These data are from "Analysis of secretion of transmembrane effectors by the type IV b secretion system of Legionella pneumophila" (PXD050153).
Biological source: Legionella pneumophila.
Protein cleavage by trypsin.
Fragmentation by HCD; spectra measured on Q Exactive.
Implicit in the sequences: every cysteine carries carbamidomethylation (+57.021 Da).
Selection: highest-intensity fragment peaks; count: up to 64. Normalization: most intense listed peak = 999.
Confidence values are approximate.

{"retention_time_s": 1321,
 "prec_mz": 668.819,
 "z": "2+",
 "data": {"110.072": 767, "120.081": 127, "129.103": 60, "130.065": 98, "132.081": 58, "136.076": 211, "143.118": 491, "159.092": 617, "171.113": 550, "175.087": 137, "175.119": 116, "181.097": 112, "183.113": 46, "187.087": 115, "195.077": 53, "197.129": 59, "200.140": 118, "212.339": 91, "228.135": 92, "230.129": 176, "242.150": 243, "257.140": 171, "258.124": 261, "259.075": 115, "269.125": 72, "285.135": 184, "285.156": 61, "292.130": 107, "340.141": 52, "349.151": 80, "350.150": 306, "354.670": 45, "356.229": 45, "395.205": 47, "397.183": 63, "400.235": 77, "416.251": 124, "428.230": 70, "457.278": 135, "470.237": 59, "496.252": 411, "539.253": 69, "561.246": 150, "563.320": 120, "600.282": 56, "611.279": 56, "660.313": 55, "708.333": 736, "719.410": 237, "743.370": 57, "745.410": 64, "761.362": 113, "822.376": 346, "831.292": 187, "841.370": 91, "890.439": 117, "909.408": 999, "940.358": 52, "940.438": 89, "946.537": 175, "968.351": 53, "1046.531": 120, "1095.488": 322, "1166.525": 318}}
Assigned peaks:
  175.119 y1 +R
  395.205 y3 +GY
  496.252 y4 +T
  611.279 y5 +D
  708.333 y6 +P
  354.670 y6(2+)
  822.376 y7 +N
  909.408 y8 +S
  1095.488 y9 +W
  1166.525 y10 +A
  171.113 b2 +AV
  242.150 b3 +A
  428.230 b4 +W
  143.118 a2
  400.235 a4
  230.129 internal AW-28
  258.124 internal AW
  136.076 immonium Y
  159.092 immonium W
Proposed peptides:
#1 AVAWSNPDTGYR: 0.99
Chemical formula: C59H85N17O19 | Intensity explained: 53% | Bonds covered: 9 of 11 | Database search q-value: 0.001